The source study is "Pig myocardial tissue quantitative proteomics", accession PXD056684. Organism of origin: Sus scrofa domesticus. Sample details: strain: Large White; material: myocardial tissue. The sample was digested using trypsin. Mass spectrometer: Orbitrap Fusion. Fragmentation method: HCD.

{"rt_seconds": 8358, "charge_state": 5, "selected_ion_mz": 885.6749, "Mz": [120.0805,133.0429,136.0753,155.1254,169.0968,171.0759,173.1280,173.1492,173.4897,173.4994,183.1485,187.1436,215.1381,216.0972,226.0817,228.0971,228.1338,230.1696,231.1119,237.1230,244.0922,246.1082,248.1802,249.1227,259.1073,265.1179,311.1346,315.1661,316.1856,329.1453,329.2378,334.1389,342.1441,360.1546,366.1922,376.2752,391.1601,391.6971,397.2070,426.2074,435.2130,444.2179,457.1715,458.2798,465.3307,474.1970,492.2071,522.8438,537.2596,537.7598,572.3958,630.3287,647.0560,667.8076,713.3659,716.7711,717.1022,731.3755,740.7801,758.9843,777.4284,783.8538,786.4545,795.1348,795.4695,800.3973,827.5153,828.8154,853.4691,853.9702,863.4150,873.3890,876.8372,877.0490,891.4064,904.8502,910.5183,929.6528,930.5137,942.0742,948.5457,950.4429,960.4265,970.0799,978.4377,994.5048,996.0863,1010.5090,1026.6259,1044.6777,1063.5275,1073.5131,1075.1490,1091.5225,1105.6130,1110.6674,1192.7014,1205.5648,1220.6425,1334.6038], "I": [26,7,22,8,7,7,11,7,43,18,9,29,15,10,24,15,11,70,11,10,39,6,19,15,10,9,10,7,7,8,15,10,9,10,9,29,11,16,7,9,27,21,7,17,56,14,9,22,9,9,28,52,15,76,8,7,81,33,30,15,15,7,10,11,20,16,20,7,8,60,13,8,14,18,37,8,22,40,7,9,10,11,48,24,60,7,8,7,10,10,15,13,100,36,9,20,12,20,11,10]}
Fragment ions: 376.2752 y1+ +K[TMT6plex] | 572.3958 y3+ +PV | 929.6528 y4+ +K[TMT6plex] | 465.3307 y4++ | 1044.6777 y5+ +D | 522.8438 y5++ | 758.9843 y7++ +K[TMT6plex]D | 827.5153 y8++ +H | 877.0490 y9++ +V | 970.0799 y11++ +GE | 647.0560 y11+++ | 1026.6259 y12++ +I | 1075.1490 y13++ +P | 717.1022 y13+++ | 1110.6674 y14++ +A | 740.7801 y14+++ | 795.1348 y15+++ +Y | 828.8154 y16+++ +T | 876.8372 y18+++ +GS | 910.5183 y19+++ +T | 329.2378 b1+ +[TMT6plex]-V | 458.2798 b2+ +E | 630.3287 b4+ +GD | 731.3755 b5+ +T | 891.4064 b6+ +C[Carbamidomethyl] | 978.4377 b7+ +S | 1091.5225 b8+ +L | 1205.5648 b9+ +N | 1334.6038 b10+ +E | 713.3659 b5-H2O+ | 873.3890 b6-H2O+ | 960.4265 b7-H2O+ | 1073.5131 b8-H2O+ | 863.4150 a6+ | 950.4429 a7+ | 1063.5275 a8+ | 169.0968 internal AP | 187.1436 internal TI-CO | 215.1381 internal TI | 216.0972 internal NE-CO | 226.0817 internal NE-H2O | 228.0971 internal TGS-H2O | 228.1338 internal LN | 231.1119 internal FT-H2O | 237.1230 internal TY-CO | 244.0922 internal NE | 246.1082 internal TGS | 249.1227 internal FT | 265.1179 internal TY | 315.1661 internal SLN | 316.1856 internal TIT | 391.1601 internal NEF | 397.2070 internal PIGE | 492.2071 internal NEFT | 120.0805 F immonium | 133.0429 C(cam) immonium | 136.0753 Y immonium | 230.1696 tag ion | 795.4695 y15+++ iso1
Call: [TMT6plex]-VEGDTC[Carbamidomethyl]SLNEFTITGSTYAPIGEVHK[TMT6plex]DDK[TMT6plex]PVK[TMT6plex]
ID confidence: 99%
Formula: C184[13C]16H319N43[15N]4O62S; Precursor mass error: -0.3 ppm; Explained intensity: 70%; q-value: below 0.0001